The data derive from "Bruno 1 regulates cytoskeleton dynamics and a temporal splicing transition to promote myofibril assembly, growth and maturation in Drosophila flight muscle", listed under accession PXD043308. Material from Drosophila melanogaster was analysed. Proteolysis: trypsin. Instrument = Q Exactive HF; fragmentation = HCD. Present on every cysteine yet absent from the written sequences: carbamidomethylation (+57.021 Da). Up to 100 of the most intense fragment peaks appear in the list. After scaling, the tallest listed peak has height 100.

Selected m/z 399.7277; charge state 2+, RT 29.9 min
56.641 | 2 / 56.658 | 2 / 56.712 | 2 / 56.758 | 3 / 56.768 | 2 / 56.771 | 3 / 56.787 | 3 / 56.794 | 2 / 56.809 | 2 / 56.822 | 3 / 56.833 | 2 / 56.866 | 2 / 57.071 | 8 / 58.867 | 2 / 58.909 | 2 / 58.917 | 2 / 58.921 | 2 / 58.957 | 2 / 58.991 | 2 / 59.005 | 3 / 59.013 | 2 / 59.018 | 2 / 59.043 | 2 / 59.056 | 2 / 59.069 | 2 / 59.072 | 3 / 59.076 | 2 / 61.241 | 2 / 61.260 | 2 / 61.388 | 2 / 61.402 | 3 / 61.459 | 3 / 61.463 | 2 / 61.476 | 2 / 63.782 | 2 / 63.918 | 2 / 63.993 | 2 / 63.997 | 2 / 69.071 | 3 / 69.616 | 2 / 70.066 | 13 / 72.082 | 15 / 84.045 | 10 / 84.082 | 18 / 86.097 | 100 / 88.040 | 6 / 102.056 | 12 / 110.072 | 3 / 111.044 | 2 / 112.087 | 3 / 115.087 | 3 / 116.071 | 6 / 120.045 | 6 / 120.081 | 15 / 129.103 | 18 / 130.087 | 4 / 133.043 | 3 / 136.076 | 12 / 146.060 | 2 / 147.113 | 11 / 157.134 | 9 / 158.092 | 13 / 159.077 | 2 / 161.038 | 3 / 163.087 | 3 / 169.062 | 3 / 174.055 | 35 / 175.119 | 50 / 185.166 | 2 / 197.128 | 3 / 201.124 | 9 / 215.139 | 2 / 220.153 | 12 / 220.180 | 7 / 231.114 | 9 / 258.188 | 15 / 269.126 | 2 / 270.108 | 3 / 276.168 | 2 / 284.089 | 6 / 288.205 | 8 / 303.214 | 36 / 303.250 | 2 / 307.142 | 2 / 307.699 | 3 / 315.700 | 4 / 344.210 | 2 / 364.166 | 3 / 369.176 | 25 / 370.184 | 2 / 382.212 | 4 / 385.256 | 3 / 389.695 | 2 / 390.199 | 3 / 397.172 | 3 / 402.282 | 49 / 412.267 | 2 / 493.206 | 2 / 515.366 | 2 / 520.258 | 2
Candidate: (pyro)-QGDIVKR
P(correct): 99%
Chemical formula: C34H59N11O11; Calculated mass: 797.4396 Da; Precursor error: +1.6 ppm; Share of listed intensity explained: 51%; From protein: ATP synthase subunit alpha, mitochondrial (blw, P35381); Species: Drosophila melanogaster; Precursor neutral mass: 797.441 Da
Fragment assignments: 175.119 is y1 +R, 303.214 is y2 +K, 402.282 is y3 +V, 515.366 is y4 +I, 258.188 is y4 2+, 315.700 is y5 2+ +D, 344.210 is y6 2+ +G, 169.062 is b2 +(pyro)-QG, 284.089 is b3 +D, 397.172 is b4 +I, 158.092 is y1-NH3, 385.256 is y3-NH3, 84.045 is a1, 369.176 is a4, 72.082 is immonium V, 84.082 is immonium K-NH3, 86.097 is immonium L/I, 88.040 is immonium D, 112.087 is immonium R-NH3